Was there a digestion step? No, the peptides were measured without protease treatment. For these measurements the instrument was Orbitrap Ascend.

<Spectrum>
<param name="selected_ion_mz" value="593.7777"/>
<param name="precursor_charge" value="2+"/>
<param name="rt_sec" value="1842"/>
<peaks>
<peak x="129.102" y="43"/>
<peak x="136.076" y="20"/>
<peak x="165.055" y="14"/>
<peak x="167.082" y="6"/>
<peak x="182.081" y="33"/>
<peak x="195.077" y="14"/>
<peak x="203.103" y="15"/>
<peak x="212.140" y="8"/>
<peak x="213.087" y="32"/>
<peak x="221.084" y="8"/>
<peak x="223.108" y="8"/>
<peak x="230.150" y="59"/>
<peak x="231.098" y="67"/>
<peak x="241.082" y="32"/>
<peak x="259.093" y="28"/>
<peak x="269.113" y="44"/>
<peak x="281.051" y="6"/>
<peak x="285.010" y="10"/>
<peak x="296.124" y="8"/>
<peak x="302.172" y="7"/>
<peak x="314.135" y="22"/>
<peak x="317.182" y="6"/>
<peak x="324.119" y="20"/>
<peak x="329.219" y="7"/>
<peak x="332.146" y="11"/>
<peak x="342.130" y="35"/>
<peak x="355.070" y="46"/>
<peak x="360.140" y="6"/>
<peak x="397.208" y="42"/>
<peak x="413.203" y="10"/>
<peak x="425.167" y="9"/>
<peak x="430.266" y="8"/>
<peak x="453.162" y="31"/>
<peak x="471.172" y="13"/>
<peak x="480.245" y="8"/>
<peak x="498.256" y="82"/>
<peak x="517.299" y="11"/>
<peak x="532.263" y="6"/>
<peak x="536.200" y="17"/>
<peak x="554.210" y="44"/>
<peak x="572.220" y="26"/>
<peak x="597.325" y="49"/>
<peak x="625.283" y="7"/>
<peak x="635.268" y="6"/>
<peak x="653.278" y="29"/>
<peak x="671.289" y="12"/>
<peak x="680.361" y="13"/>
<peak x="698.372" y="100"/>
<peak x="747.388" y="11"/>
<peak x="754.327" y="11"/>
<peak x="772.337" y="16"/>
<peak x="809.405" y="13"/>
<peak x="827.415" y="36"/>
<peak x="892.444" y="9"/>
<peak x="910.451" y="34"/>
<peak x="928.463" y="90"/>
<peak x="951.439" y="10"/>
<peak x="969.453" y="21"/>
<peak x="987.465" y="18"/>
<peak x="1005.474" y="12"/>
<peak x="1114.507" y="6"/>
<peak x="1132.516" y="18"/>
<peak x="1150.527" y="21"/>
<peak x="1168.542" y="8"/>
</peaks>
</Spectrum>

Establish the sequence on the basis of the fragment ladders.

Precursor m/z 593.7777 at 2+ works out to 1185.541 Da neutral mass.

From the C-terminus, the y series, with water plus one proton (19.018) as its origin:
y1 182.081: +163.063 = Y
y2 269.113: +87.032 = S
y3 397.208: +128.095 = K
y4 498.256: +101.048 = T
y5 597.325: +99.069 = V
y6 698.372: +101.047 = T
y7 827.415: +129.043 = E
y8 928.463: +101.048 = T
Subtract the last y ion from the whole peptide (MH+): 258.09 = tentatively E + E

Reading from the N-terminal end, the b series starts at a proton (1.007):
b2 259.093: +258.086 = tentatively E + E
b3 360.140: +101.047 = T
b? 1005.474: +645.334 = residues left unassigned
Last b ion to MH+ minus water: 163.06 = Y

So far the sequence reads [gap 258.086]TETVTKSY, with masses in place of the unread parts.

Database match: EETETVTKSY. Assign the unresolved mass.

258.086: EE, 258.085 by calculation
Total: 1185.540 Da calculated, 1185.541 Da from the precursor.

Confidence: high, 99%
Ion assignments: [(136.076, "imm(Y)"), (182.081, "y_1"), (212.140, "internal-TK-H2O"), (230.150, "internal-TK"), (231.098, "a_2"), (241.082, "b_2-H2O"), (259.093, "b_2"), (269.113, "y_2"), (302.172, "internal-TVT"), (317.182, "internal-TKS"), (329.219, "internal-VTK"), (332.146, "a_3"), (342.130, "b_3-H2O"), (360.140, "b_3"), (397.208, "y_3"), (430.266, "internal-TVTK"), (471.172, "b_4-H2O"), (480.245, "y_4-H2O"), (498.256, "y_4"), (572.220, "b_5-H2O"), (597.325, "y_5"), (671.289, "b_6-H2O"), (680.361, "y_6-H2O"), (698.372, "y_6"), (772.337, "b_7-H2O"), (809.405, "y_7-H2O"), (827.415, "y_7"), (910.451, "y_8-H2O"), (928.463, "y_8"), (987.465, "b_9-H2O"), (1005.474, "b_9")]